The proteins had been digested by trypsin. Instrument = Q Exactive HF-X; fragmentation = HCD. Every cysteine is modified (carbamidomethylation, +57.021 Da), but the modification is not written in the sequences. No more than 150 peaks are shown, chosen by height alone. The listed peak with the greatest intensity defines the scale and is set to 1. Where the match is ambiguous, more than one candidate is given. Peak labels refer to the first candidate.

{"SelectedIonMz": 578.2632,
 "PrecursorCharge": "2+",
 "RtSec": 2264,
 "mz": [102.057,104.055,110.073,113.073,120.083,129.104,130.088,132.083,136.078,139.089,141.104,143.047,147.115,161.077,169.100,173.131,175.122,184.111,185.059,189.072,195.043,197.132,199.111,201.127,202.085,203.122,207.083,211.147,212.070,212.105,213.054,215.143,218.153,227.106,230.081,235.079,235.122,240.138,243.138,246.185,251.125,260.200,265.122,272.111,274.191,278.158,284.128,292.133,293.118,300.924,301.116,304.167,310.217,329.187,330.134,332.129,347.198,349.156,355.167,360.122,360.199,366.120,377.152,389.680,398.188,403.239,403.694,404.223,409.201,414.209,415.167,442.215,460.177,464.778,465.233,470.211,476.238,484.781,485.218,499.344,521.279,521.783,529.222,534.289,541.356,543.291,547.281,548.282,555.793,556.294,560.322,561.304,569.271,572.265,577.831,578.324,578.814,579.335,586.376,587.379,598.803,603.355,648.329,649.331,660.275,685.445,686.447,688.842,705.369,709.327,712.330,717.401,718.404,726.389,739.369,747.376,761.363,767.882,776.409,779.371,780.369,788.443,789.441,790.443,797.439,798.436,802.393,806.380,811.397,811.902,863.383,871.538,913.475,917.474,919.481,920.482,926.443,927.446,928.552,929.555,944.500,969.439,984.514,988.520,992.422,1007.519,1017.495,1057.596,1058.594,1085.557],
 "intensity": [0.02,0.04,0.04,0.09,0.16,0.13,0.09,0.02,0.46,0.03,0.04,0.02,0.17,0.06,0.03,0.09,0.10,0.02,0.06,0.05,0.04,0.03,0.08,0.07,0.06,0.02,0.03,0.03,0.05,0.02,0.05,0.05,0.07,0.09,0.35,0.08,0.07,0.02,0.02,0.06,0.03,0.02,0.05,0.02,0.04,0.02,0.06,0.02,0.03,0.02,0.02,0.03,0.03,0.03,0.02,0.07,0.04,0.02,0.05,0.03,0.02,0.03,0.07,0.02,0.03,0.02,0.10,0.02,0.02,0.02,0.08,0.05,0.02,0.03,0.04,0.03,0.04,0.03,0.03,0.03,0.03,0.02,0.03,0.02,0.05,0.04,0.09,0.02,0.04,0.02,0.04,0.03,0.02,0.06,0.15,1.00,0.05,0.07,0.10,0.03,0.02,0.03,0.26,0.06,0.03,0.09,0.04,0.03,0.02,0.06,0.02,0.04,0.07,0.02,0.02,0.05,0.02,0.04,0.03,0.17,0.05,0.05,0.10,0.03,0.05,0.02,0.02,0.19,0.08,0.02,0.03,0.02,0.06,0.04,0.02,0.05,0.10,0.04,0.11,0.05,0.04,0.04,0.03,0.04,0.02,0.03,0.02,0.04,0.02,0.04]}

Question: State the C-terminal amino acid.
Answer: It is lysine (K).

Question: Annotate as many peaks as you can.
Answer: 230.081 b2; 648.329 y6; 147.115 y1; 779.371 y7; 120.083 imm(F); 129.104 y1-H2O; 926.443 y8; 130.088 y1-NH3; 547.281 y5; 201.127 y2-NH3; 377.152 b3; 218.153 y2; 202.085 a2; 649.331 y6 iso1; 212.070 b2-H2O; 213.054 b2-NH3; 780.369 y7 iso1; 104.055 imm(M); 347.198 y3; 927.446 y8 iso1; 476.238 y4; 329.187 y3-H2O; 360.122 b3-NH3; 349.156 a3; 330.134 internal-AEE; 548.282 y5 iso1; 102.057 imm(E); 761.363 y7-H2O

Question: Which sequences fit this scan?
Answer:
1. DNFMTAEEAK [0.99]
Probably mixed in: M[+15.9949]SMANSLEVR, charge 2, m/z 577.28; its peaks: 175.122 y1; 235.079 b2; 274.191 y2; 366.120 b3; 403.239 y3; 603.355 y5; 717.401 y6; 788.443 y7; 919.481 y8